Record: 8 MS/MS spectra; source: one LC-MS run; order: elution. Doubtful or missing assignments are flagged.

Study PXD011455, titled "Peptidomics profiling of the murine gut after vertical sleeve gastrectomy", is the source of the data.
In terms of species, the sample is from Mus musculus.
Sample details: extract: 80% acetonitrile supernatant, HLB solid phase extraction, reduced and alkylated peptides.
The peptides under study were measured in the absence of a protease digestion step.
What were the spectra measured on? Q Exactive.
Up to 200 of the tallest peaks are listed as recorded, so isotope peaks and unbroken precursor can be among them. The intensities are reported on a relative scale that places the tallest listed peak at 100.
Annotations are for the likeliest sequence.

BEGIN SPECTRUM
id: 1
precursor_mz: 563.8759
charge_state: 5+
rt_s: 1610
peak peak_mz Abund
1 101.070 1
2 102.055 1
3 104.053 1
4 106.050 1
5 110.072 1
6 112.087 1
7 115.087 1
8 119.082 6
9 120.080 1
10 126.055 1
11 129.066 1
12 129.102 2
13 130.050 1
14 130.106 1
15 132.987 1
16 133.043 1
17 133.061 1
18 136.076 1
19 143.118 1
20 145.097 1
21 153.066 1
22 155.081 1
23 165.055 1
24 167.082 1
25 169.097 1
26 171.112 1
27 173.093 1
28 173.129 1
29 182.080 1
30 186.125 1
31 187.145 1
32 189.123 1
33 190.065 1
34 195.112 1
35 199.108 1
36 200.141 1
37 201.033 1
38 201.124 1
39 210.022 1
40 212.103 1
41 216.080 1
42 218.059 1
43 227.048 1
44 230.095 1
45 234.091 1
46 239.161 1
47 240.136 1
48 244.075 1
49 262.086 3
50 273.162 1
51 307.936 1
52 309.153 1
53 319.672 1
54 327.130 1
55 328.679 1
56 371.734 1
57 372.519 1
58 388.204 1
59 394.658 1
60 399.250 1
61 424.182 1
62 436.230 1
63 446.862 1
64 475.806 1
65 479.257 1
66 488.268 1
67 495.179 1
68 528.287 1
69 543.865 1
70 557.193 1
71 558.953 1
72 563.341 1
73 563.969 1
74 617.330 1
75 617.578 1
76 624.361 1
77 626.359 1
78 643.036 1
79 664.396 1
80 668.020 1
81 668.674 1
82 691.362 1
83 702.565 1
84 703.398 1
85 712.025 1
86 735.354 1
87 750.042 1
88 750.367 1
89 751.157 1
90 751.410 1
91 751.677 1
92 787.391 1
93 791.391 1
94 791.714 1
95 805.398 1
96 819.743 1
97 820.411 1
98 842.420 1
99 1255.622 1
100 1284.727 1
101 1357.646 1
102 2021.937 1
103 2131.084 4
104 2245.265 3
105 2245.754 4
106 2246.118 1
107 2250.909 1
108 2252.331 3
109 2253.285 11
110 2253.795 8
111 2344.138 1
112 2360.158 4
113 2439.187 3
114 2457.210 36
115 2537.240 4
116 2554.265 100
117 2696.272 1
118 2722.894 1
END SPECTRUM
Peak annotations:
y2: 189.123
y13++: 735.354
y15++: 842.420
y18: 2131.084
y19: 2246.118
y20: 2360.158
y20+++: 787.391
y21: 2457.210
y21+++: 819.743
y22: 2554.265
y23++: 1357.646
b2: 262.086
y2-H2O: 171.112
y21-H2O: 2439.187
y22-NH3: 2537.240
y23-H2O: 2696.272
b2-H2O: 244.075
a2: 234.091
internal PP: 195.112
internal PT: 199.108
internal PN: 212.103
internal PPN: 309.153
internal PND: 327.130
internal PPND: 424.182
immonium H: 110.072
immonium R-NH3: 112.087
immonium C(cam): 133.043
immonium Y: 136.076
Leading candidate: TC(cam)PPNDKYRTITGHC(cam)NNRRSPTLG, probability 0.60
Neutral mass: 2814.343 Da

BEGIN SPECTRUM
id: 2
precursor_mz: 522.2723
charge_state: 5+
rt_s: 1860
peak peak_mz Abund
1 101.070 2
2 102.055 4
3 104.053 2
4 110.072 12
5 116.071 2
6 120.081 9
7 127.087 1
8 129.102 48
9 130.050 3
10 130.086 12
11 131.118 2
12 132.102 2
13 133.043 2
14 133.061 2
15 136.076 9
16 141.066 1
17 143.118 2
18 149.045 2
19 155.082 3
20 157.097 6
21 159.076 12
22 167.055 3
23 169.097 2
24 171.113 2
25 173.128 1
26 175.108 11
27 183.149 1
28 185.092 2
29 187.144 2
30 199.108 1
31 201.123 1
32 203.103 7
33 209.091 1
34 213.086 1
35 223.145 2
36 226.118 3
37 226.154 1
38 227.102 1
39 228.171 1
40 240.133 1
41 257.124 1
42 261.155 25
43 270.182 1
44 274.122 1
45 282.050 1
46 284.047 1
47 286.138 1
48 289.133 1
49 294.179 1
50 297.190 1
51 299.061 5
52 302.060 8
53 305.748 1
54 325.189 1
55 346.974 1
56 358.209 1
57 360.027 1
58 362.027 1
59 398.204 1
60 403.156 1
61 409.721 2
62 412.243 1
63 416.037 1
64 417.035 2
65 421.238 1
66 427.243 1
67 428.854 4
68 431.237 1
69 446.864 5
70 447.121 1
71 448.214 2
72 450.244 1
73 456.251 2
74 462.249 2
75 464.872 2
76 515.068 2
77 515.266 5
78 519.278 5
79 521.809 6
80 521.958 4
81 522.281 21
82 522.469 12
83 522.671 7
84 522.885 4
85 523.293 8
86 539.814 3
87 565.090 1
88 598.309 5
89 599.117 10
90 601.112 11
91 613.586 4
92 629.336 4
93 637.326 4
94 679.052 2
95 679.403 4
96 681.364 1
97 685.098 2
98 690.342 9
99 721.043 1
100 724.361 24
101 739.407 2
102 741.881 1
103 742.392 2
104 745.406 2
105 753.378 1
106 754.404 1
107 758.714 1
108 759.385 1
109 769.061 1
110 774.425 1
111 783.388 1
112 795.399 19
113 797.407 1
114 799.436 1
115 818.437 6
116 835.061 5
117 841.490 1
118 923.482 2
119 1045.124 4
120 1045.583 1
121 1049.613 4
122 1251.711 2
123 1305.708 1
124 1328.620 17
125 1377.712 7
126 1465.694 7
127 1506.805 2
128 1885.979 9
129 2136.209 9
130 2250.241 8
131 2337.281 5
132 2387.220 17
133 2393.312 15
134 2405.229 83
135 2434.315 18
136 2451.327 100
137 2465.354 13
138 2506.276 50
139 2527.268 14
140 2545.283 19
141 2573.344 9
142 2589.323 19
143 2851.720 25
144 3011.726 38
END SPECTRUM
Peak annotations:
y1: 132.102
y5: 637.326
y6: 724.361
y7: 795.399
y7++: 398.204
y8++: 462.249
y12: 1328.620
y13: 1465.694
y21: 2405.229
y22: 2506.276
b2: 203.103
b11+++: 427.243
b12+++: 456.251
y21-H2O: 2387.220
b2-H2O: 185.092
b3-H2O: 286.138
b7-NH3: 799.436
b14-H2O: 1506.805
a2: 175.108
immonium E: 102.055
immonium H: 110.072
immonium C(cam): 133.043
immonium Y: 136.076
Leading candidate: TTTLKRDLNVHSASC(cam)KASYRGEL, probability 0.90
Neutral mass: 2606.325 Da

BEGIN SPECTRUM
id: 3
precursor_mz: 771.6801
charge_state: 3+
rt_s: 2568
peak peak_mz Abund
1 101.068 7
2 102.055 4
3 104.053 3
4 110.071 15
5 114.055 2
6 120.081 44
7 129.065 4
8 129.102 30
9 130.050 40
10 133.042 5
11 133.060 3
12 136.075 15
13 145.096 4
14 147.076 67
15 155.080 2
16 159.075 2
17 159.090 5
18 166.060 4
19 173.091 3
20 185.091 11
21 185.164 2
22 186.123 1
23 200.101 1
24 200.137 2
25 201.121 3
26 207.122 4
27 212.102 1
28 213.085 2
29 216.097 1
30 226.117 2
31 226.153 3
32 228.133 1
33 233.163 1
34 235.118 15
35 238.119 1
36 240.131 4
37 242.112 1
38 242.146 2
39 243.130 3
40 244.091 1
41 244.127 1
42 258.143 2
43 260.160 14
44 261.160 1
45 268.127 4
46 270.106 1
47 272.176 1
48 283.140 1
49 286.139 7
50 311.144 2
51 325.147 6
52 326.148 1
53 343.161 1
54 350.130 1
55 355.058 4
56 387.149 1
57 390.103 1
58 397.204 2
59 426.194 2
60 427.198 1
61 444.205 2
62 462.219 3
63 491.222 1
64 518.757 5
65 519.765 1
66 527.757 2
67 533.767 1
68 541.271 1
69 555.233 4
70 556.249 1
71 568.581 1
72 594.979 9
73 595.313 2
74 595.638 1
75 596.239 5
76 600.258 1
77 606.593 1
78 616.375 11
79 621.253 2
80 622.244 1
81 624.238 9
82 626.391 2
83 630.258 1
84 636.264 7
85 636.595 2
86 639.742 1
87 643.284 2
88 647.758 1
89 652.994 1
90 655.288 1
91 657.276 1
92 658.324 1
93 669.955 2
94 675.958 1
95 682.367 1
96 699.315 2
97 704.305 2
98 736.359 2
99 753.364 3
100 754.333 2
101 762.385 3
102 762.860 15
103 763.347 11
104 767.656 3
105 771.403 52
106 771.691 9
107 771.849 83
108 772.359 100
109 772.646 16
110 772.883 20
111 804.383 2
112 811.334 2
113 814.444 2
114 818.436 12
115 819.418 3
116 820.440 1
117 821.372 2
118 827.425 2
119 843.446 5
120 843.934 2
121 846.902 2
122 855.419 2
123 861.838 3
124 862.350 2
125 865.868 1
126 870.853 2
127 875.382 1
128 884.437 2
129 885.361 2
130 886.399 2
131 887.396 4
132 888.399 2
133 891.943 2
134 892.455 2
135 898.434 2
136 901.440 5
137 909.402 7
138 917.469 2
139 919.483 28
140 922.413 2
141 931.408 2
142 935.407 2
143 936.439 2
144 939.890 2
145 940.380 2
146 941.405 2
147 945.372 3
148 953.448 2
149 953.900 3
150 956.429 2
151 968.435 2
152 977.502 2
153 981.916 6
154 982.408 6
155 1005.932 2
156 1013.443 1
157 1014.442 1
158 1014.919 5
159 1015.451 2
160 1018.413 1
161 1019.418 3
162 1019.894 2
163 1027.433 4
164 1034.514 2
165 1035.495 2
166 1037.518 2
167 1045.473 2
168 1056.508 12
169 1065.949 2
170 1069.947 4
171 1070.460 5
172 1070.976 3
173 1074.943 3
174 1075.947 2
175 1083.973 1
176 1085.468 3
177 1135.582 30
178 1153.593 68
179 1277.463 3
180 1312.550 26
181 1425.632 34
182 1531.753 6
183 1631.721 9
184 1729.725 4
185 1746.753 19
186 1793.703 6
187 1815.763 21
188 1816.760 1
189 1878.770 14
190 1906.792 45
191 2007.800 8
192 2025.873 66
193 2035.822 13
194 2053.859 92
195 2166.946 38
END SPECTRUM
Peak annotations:
y1: 147.076
y2: 260.160
y15++: 935.407
y17++: 1014.442
b1: 114.055
b2: 185.091
b3: 286.139
b4: 343.161
b5: 444.205
b15: 1631.721
b16: 1746.753
b17: 1906.792
b17++: 953.900
b18: 2053.859
b18++: 1027.433
b19: 2166.946
b19++: 1083.973
y1-H2O: 129.065
y1-NH3: 130.050
y2-NH3: 243.130
y17-NH3++: 1005.932
b3-H2O: 268.127
b4-H2O: 325.147
b5-H2O: 426.194
b6-H2O: 555.233
b16-NH3: 1729.725
a3: 258.143
a18: 2025.873
internal AT-CO: 145.096
internal AT-H2O: 155.080
internal TG: 159.075
internal AT: 173.091
internal AK: 200.137
internal EN-CO: 216.097
internal FI-CO: 233.163
internal EN: 244.091
internal KD: 244.127
internal FI: 261.160
immonium E: 102.055
immonium H: 110.071
immonium F: 120.081
immonium C(cam): 133.042
b4-H2O isotope: 326.148
b5-H2O isotope: 427.198
Leading candidate: (ac)-AATGTEAKDLENHHNDC(cam)FIQ, probability 0.90
Neutral mass: 2312.018 Da

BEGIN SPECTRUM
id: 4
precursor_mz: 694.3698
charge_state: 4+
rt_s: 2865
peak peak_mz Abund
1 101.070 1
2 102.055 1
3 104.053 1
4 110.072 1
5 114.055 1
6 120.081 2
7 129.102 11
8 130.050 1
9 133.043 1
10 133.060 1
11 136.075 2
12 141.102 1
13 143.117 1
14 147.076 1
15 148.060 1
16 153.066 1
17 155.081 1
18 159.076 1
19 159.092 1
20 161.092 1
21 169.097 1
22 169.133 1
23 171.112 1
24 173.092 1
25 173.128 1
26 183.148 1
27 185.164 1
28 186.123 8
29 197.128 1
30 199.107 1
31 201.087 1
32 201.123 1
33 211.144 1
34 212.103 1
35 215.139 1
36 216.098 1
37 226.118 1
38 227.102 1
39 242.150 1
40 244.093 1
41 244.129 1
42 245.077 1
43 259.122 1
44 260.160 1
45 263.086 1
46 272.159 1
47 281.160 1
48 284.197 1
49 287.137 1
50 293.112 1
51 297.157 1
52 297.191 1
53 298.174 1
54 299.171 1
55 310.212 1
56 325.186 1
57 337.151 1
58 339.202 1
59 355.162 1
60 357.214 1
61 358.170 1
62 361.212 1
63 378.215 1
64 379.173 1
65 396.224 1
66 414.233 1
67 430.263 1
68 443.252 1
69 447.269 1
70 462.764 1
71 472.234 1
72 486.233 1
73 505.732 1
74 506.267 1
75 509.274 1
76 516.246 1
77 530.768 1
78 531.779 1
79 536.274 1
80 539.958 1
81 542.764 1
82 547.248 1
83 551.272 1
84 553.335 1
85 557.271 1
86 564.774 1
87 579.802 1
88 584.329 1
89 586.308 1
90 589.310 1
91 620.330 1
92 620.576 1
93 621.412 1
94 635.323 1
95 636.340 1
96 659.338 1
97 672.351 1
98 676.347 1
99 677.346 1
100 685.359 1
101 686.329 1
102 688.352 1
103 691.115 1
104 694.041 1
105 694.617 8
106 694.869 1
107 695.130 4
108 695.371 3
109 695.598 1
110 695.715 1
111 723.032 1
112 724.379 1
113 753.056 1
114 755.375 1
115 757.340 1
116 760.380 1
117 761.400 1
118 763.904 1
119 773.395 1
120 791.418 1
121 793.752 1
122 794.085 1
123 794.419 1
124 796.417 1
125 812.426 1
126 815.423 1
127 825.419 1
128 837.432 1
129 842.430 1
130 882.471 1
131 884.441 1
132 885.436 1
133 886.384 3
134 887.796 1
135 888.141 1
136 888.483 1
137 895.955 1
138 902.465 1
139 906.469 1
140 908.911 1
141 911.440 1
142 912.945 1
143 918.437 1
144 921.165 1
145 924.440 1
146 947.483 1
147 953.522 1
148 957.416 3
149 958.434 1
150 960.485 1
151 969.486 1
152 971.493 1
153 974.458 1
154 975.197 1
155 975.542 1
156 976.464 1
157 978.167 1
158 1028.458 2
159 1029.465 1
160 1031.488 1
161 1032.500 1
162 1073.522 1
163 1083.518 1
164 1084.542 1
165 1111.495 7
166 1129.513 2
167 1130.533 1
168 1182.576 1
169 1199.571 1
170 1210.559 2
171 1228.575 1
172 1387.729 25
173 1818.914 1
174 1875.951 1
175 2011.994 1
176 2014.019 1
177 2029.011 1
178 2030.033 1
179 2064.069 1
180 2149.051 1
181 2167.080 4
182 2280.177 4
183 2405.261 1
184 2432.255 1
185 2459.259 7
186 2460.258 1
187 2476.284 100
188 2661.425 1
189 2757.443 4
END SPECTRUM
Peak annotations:
y16: 2030.033
y16+++: 677.346
y17: 2167.080
y17+++: 723.032
y18: 2280.177
y19+++: 793.752
y20: 2476.284
y22: 2661.425
y22+++: 887.796
b1: 114.055
b3: 299.171
b4: 396.224
b20: 2459.259
y15-NH3: 1875.951
y16-H2O: 2011.994
y17-H2O: 2149.051
b2-H2O: 153.066
b3-H2O: 281.160
b4-H2O: 378.215
precursor++: 1387.729
internal PV-CO: 169.133
internal GK: 186.123
internal PV: 197.128
internal PVL: 310.212
internal PVLH: 447.269
internal PVLHH: 584.329
immonium E: 102.055
immonium M: 104.053
immonium H: 110.072
immonium F: 120.081
immonium C(cam): 133.043
immonium W: 159.092
y19+++ isotope: 794.085
y19+++ 2nd isotope: 794.419
b20 isotope: 2460.258
Leading candidate: (ac)-AGKPVLHHFNARGRMEC(cam)IRWLLA, probability 0.60
Neutral mass: 2773.450 Da

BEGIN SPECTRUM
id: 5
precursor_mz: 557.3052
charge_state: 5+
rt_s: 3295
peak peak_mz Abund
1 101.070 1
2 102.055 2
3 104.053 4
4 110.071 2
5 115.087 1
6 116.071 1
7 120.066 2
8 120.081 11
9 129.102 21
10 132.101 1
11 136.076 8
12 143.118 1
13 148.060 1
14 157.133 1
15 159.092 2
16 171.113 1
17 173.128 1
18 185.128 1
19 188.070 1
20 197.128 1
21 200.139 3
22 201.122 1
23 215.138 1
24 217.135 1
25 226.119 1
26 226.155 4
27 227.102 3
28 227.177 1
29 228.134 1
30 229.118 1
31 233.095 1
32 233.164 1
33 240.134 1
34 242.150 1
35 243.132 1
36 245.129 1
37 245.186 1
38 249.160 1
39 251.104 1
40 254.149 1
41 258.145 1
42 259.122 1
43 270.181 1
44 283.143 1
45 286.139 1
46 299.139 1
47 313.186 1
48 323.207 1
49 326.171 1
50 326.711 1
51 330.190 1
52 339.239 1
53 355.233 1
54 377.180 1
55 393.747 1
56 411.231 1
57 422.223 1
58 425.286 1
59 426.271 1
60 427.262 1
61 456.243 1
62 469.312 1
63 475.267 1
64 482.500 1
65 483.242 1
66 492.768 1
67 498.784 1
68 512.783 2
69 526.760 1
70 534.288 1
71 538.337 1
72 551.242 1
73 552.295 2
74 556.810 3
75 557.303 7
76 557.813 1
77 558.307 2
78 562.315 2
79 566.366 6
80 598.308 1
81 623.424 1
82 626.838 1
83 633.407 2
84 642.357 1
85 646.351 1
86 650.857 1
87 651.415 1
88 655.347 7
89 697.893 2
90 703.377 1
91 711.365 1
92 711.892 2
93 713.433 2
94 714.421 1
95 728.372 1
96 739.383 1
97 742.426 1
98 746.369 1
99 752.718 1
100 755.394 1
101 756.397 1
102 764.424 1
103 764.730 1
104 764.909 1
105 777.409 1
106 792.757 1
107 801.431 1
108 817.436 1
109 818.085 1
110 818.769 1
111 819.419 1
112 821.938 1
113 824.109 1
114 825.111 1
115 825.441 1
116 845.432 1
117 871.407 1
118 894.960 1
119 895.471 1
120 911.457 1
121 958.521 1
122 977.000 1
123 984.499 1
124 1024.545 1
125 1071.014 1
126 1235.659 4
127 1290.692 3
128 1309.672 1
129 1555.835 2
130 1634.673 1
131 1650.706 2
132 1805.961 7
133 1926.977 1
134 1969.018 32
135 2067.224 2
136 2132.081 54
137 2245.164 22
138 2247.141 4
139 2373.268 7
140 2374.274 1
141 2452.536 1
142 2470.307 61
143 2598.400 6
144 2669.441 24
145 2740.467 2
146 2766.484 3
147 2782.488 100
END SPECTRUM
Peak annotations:
y15: 1805.961
y16: 1969.018
y17: 2132.081
y17+++: 711.365
y18: 2245.164
y19: 2373.268
y20: 2470.307
y20++: 1235.659
y20+++: 824.109
y21: 2598.400
y22: 2669.441
b3: 313.186
b5: 538.337
b6: 651.415
b21++: 1290.692
y2-H2O: 185.128
y15-NH3++: 894.960
b6-H2O: 633.407
a6: 623.424
precursor^5: 557.303
precursor: 2782.488
internal SI-CO: 173.128
internal AK: 200.139
internal SI: 201.122
internal KP: 226.155
internal PKL: 339.239
internal AKPK: 425.286
immonium E: 102.055
immonium M: 104.053
immonium F: 120.081
immonium Y: 136.076
immonium W: 159.092
y19 isotope: 2374.274
Leading candidate: (ac)-AAKPKLYYFNGRGRMESIRWLLA, probability 0.90
Neutral mass: 2781.490 Da

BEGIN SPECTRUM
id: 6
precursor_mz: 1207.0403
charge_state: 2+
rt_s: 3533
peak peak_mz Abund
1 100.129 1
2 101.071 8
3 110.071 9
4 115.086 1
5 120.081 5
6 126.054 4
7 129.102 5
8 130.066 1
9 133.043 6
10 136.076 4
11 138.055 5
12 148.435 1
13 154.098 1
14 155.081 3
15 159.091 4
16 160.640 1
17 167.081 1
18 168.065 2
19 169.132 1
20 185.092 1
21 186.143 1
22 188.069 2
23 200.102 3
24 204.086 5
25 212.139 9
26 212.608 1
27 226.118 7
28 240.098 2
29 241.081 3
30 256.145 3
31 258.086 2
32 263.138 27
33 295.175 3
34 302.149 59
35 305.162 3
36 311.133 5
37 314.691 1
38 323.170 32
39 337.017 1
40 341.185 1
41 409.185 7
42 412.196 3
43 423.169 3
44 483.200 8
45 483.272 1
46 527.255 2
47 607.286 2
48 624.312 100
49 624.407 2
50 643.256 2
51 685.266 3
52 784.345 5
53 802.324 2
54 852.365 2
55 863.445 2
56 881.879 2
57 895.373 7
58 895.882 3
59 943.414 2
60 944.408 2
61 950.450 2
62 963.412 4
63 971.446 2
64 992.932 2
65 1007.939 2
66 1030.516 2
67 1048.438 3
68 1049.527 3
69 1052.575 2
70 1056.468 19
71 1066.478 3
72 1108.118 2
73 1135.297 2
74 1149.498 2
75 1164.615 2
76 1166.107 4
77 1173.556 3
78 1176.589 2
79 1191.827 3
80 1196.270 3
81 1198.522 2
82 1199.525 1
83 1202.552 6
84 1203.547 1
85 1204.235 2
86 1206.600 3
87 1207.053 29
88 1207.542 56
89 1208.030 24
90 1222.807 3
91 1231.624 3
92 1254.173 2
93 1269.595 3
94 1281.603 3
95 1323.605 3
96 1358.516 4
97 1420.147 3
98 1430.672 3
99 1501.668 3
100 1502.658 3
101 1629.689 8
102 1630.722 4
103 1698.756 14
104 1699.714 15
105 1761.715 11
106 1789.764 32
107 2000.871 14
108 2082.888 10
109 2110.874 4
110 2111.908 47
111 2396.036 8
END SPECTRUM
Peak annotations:
y2: 302.149
y4: 527.255
y5: 624.312
y6: 784.345
b8: 950.450
b9: 1049.527
b12: 1501.668
b14: 1789.764
b14++: 895.373
b17: 2111.908
b17++: 1056.468
y3-H2O: 412.196
y5-NH3: 607.286
a2: 256.145
precursor-NH3++: 1198.522
internal PG: 155.081
internal PQ: 226.118
internal PPQ: 323.170
internal VC(cam)Y: 423.169
internal QC(cam)PP: 483.200
immonium Q: 101.071
immonium C(cam): 133.043
immonium Y: 136.076
immonium W: 159.091
b14++ isotope: 895.882
Leading candidate: WPGPC(cam)RPVVC(cam)YEQC(cam)PPQPW, probability 0.90
Neutral mass: 2412.066 Da

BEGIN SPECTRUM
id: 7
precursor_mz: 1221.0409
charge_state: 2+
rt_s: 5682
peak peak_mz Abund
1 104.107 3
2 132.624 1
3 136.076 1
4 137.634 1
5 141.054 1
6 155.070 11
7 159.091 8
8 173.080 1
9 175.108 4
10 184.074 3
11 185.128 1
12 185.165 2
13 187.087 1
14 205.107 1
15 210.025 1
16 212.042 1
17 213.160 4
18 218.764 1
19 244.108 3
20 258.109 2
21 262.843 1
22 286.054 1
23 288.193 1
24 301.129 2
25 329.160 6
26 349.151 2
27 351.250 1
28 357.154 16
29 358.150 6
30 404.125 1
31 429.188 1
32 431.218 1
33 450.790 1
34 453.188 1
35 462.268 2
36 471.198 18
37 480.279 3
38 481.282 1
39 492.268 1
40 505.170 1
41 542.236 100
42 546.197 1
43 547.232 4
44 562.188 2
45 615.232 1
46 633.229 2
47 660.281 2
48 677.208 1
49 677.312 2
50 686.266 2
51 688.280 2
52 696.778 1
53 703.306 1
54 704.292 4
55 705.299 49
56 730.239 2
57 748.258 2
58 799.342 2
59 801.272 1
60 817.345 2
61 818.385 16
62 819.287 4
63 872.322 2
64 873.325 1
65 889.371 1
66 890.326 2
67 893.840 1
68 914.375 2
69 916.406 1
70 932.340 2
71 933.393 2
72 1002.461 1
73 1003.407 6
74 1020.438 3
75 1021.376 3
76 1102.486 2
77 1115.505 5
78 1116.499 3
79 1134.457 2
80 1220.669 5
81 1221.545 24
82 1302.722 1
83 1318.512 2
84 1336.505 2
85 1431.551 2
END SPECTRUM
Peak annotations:
y2: 175.108
y3: 288.193
b3: 357.154
b4: 471.198
b5: 542.236
b6: 705.299
b7: 818.385
b9: 1020.438
b4-H2O: 453.188
b6-NH3: 688.280
b9-NH3: 1003.407
b10-H2O: 1115.505
a3: 329.160
internal AI: 185.128
internal IV-CO: 185.165
internal IV: 213.160
internal GW: 244.108
internal DAA: 258.109
internal WN: 301.129
internal NAY: 349.151
internal GWN: 358.150
internal C(cam)QD: 404.125
internal GWNA: 429.188
internal TC(cam)QD: 505.170
immonium Y: 136.076
immonium W: 159.091
Leading candidate: (ac)-AGWNAYIDSLMADGTC(cam)QDAAIVG, probability 0.90
Neutral mass: 2440.067 Da

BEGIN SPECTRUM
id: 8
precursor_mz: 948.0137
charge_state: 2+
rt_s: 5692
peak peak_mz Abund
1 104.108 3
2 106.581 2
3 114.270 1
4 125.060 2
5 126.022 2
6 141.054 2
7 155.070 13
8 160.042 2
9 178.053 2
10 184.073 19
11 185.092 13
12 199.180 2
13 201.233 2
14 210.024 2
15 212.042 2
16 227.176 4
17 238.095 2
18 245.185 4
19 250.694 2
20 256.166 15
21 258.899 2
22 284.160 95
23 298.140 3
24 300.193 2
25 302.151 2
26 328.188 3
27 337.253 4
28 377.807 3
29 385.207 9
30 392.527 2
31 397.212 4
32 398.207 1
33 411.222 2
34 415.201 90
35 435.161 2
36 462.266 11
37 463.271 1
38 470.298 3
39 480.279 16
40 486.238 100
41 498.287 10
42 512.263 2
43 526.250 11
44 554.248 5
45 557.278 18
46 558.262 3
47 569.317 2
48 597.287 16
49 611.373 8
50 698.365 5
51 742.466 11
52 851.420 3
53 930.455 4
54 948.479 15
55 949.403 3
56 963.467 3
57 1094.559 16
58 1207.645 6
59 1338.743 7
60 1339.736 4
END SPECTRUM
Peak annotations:
y2: 245.185
y7: 742.466
y13: 1338.743
b2: 185.092
b3: 284.160
b4: 415.201
b5: 486.238
b6: 557.278
y2-H2O: 227.176
a3: 256.166
internal APE: 298.140
internal AVM: 302.151
internal PSSL: 385.207
internal PEAVE: 526.250
internal PEAVEA: 597.287
internal PSSLLL: 611.373
y13 isotope: 1339.736
Leading candidate: (ac)-AAVMAAPEAVEAPSSLLLL, probability 0.90
Neutral mass: 1894.013 Da